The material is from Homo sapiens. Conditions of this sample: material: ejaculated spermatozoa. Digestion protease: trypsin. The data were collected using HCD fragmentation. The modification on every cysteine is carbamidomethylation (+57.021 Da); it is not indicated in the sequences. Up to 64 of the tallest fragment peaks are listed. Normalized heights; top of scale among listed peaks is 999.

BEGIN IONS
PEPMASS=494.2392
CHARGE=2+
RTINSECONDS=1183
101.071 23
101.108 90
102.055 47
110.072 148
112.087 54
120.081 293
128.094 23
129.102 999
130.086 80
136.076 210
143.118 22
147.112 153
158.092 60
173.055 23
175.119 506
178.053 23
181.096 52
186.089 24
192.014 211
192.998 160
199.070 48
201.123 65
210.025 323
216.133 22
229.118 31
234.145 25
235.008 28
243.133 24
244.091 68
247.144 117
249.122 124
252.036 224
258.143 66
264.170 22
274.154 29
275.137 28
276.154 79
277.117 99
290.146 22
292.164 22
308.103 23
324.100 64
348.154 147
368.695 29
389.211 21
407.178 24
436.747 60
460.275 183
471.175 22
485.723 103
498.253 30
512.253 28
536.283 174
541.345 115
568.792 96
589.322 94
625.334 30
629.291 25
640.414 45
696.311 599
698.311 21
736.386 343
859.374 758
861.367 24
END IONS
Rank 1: KYCFVDR
Conf.: 99%
Modifications: only the fixed ones
Chemical formula: C44H66N12O12S
Monoisotopic mass: 986.4644 Da
Explained intensity: 39%
From protein: Izumo sperm-egg fusion protein 2 (IZUMO2, Q6UXV1)
Residues: 162-168
Species: Homo sapiens
Observed mass: 986.464 Da
Residues whose order the peaks leave open: none
Fragment matches: y1 = 175.119, y2 = 290.146, y3 = 389.211, y4 = 536.283, y5 = 696.311, y6 = 859.374, b2 = 292.164, b6++ = 407.178, y1-NH3 = 158.092, b2-H2O = 274.154, b2-NH3 = 275.137, a1 = 101.108, a2 = 264.170, p-NH3++ = 485.723, imm R-NH3 = 112.087, imm F = 120.081, imm Y = 136.076